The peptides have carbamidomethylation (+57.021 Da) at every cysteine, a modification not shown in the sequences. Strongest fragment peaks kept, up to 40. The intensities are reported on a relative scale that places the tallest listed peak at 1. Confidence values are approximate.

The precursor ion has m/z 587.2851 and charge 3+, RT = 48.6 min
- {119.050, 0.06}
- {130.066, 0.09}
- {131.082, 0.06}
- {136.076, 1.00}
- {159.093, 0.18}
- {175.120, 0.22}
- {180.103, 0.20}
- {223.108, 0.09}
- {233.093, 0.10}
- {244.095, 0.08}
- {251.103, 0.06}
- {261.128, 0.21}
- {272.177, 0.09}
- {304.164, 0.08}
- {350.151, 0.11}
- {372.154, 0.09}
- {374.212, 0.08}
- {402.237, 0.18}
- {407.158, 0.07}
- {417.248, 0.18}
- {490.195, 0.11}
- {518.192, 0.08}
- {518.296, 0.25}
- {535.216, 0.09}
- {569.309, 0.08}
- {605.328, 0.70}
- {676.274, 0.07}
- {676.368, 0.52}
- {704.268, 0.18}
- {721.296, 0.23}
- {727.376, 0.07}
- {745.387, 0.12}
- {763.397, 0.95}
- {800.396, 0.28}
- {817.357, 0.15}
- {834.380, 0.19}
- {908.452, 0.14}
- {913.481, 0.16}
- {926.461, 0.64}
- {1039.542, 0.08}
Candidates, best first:
#1 AGNEYWIYSASTLER	0.99
Modifications: none
Explained intensity: 79%
Protein's organism: Homo sapiens
Precursor neutral mass: 1758.833 Da
Peak labels: 136.076 (immonium Y); 763.397 (y7); 605.328 (y5); 926.461 (y8); 676.368 (y6); 518.296 (y4); 721.296 (b6); 175.120 (y1); 834.380 (b7); 704.268 (b6-NH3); 159.093 (immonium W); 417.248 (y3); 817.357 (b7-NH3); 908.452 (y8-H2O); 745.387 (y7-H2O); 350.151 (YW internal); 233.093 (YS-H2O internal); 223.108 (YS-CO internal); 535.216 (b5); 372.154 (b4); 244.095 (NE internal); 518.192 (b5-NH3); 304.164 (y2); 1039.542 (y9); 407.158 (NEY internal); 251.103 (YS internal)

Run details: The sample was obtained from Homo sapiens. The experiment used HCD for fragmentation.